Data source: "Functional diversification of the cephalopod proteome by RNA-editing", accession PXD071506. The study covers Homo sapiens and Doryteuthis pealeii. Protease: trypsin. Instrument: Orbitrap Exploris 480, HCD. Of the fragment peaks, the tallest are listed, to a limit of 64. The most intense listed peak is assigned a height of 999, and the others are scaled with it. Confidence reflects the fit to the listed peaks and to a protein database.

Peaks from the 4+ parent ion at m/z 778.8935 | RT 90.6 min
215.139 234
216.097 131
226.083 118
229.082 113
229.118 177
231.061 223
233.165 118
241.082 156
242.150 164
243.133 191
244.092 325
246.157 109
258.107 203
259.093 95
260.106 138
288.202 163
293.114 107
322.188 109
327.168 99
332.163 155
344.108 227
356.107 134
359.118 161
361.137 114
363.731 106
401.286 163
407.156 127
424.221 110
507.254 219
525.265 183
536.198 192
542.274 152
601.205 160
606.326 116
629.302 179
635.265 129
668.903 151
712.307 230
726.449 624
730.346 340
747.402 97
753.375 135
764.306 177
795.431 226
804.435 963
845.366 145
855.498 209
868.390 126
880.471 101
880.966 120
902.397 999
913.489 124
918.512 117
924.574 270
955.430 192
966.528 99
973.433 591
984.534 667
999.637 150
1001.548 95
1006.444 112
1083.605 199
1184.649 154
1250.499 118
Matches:
  TLKLTTPTYGDLNHLVSATMSGVTTC(cys)LR, 35%
Measured neutral mass: 3111.545 Da
Peak identities: [(215.139, "b2"), (712.307, "y5"), (955.430, "y8"), (288.202, "y2"), (868.390, "y7")]